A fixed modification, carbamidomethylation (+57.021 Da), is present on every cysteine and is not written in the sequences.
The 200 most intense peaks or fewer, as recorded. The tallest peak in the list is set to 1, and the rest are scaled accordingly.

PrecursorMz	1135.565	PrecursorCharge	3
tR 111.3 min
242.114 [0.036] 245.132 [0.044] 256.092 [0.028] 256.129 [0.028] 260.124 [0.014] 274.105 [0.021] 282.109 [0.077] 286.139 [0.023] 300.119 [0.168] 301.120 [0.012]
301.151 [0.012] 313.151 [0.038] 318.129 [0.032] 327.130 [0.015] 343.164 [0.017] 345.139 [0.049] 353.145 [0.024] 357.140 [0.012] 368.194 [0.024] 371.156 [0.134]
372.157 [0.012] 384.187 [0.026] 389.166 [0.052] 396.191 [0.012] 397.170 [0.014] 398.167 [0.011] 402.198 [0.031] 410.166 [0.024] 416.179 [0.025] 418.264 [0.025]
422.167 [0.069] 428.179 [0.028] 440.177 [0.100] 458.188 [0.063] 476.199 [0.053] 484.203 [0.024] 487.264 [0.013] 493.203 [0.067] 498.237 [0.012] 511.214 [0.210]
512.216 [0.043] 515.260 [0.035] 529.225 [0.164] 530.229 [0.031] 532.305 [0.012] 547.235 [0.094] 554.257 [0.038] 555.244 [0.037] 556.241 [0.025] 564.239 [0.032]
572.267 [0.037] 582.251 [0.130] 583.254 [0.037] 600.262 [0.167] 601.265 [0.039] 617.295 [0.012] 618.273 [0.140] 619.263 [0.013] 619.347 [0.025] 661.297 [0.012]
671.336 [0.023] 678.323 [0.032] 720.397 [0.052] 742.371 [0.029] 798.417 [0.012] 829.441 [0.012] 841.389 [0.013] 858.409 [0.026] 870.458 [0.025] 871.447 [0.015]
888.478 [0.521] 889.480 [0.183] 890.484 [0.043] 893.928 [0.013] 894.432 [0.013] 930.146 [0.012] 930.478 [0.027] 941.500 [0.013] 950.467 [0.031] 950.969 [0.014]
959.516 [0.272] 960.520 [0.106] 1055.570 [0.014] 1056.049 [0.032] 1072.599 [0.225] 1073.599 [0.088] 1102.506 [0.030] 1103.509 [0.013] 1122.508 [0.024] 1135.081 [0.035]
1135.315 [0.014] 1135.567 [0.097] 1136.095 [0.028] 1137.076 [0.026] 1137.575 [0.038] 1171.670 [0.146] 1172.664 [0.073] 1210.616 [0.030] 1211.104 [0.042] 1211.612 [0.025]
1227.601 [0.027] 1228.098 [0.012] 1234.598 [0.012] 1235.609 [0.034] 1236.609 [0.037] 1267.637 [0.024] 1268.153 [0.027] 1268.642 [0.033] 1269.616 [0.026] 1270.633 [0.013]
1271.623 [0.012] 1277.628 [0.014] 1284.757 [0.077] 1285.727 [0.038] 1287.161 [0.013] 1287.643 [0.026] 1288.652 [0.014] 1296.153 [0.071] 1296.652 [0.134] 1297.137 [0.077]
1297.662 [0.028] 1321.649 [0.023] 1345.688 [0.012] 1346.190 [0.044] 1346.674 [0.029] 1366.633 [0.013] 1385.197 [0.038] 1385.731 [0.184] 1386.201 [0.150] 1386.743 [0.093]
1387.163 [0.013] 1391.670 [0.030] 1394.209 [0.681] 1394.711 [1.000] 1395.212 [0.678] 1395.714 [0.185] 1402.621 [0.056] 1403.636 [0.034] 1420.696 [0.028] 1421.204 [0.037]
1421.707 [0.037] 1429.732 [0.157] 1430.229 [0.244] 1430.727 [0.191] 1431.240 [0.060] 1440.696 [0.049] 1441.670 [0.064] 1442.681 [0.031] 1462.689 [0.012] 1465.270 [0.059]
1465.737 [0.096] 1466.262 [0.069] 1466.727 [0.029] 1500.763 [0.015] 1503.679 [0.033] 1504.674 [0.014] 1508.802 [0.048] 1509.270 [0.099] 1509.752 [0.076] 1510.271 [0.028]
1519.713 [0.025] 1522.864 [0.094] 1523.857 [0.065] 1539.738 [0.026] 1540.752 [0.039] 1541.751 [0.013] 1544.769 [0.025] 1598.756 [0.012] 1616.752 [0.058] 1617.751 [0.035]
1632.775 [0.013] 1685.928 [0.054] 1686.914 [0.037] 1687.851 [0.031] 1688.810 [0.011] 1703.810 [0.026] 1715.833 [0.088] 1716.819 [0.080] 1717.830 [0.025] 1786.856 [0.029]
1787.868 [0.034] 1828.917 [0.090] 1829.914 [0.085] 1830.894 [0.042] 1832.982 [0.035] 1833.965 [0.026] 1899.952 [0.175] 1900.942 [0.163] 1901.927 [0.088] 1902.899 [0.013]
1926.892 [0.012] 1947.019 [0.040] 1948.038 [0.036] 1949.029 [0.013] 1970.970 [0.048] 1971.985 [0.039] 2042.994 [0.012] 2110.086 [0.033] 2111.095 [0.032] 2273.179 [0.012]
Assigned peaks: [(418.264, "y4"), (532.305, "y5 +N"), (619.347, "y6 +S"), (720.397, "y7 +T"), (888.478, "y9 +PA"), (959.516, "y10 +A"), (1072.599, "y11 +L"), (1171.670, "y12 +V"), (1284.757, "y13 +L"), (1522.864, "y15 +HT"), (1685.928, "y16 +Y"), (1832.982, "y17 +F"), (1947.019, "y18 +N"), (2110.086, "y19 +Y"), (2273.179, "y20 +Y"), (1210.616, "y21++ +F"), (1267.637, "y22++ +N"), (1296.153, "y23++ +G"), (1345.688, "y24++ +V"), (1394.209, "y25++ +P"), (1429.732, "y26++ +A"), (318.129, "b3 +DTT"), (389.166, "b4 +A"), (476.199, "b5 +S"), (547.235, "b6 +A"), (618.273, "b7 +A"), (870.458, "y9-H2O"), (871.447, "y9-NH3"), (941.500, "y10-H2O"), (1287.643, "y23-NH3++"), (1385.197, "y25-H2O++"), (300.119, "b3-H2O"), (371.156, "b4-H2O"), (458.188, "b5-H2O"), (529.225, "b6-H2O"), (600.262, "b7-H2O"), (1135.567, "precursor+++"), (242.114, "int(TAS-H2O)"), (260.124, "int(TAS)"), (301.151, "int(ASAA)"), (368.194, "int(PVGN)"), (402.198, "int(SNTV)"), (515.260, "int(YHTL)"), (572.267, "int(PATSNT)"), (678.323, "int(PVGNFY)"), (301.120, "b3-H2O 13C"), (372.157, "b4-H2O 13C"), (530.229, "b6-H2O 13C"), (601.265, "b7-H2O 13C"), (889.480, "y9 13C"), (890.484, "y9 13C2"), (960.520, "y10 13C"), (1073.599, "y11 13C"), (1172.664, "y12 13C"), (1296.652, "y23++ 13C"), (1394.711, "y25++ 13C"), (1395.212, "y25++ 13C2"), (1395.714, "y25++ 13C3"), (1430.229, "y26++ 13C"), (1430.727, "y26++ 13C2"), (1431.240, "y26++ 13C3"), (1523.857, "y15 13C"), (1948.038, "y18 13C"), (1949.029, "y18 13C2"), (2111.095, "y19 13C")]
ID: DTTASAAPVGNFYYNFYHTLVLAPATSNTVAK
ID confidence: 99%
Monoisotopic mass: 3403.6725 Da; Bonds covered: 24 of 31; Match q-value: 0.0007; Protein match: Flavoprotein (EHO51_11415, A0A3G8M7X4); Protein positions: 65-96; Precursor neutral mass: 3403.673 Da

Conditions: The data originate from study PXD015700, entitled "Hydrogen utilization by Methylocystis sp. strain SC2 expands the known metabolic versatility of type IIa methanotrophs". Organism of origin: Methylocystis hydrogenophila. Recorded for this sample: strain: SC2; material: cells. The peptides come from proteins digested with trypsin. The experiment used Q Exactive as its mass spectrometer.